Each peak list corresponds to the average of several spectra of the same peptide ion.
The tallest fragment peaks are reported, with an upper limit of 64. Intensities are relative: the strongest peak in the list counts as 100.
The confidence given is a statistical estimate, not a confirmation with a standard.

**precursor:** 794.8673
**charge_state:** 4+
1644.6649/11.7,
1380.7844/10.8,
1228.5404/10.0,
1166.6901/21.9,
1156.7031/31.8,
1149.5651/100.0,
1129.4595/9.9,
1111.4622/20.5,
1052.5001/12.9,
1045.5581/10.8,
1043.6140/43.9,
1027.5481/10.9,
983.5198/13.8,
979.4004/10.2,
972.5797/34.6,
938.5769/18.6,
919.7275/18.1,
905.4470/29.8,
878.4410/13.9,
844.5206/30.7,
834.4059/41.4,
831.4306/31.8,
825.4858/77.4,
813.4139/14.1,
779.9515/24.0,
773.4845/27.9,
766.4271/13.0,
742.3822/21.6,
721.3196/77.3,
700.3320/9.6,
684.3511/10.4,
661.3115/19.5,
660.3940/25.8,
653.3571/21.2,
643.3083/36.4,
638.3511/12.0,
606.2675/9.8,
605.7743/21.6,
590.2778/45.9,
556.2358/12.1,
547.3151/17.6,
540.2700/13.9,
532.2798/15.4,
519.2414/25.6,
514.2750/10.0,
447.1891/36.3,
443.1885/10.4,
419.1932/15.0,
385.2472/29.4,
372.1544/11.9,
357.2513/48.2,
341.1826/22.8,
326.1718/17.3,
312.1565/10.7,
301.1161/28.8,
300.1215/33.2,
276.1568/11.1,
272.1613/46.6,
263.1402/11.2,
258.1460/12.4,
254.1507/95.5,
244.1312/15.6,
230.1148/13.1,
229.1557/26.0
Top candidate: VTAIPSDFITVASTESC(+305.07)PFAIMANEEK (confident)
Formula: C136H214N32O49S3
Calculated monoisotopic mass: 3175.4400 Da
Species: Escherichia coli
Order not shown by the fragments: V1-A3, P5-D7, I9-T10, V11-E15, S16-C17, N24-E25, E26-K27
Peak identities: [(254.15, "b3-H2O"), (258.15, "y2-H2O"), (272.16, "b3"), (276.16, "y2"), (300.12, "int PSD"), (357.25, "a4"), (385.25, "b4"), (447.19, "int PSDF"), (519.24, "y4"), (590.28, "y5"), (661.31, "int PSDFIT"), (684.35, "b7"), (721.32, "y6"), (813.41, "b8-H2O"), (831.43, "b8"), (834.41, "y7"), (905.45, "y8"), (1027.55, "b10-H2O"), (1045.56, "b10"), (1052.50, "y9"), (1149.57, "y10"), (1644.66, "y12")]

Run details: Organism: Escherichia coli. Peptides were fragmented with HCD.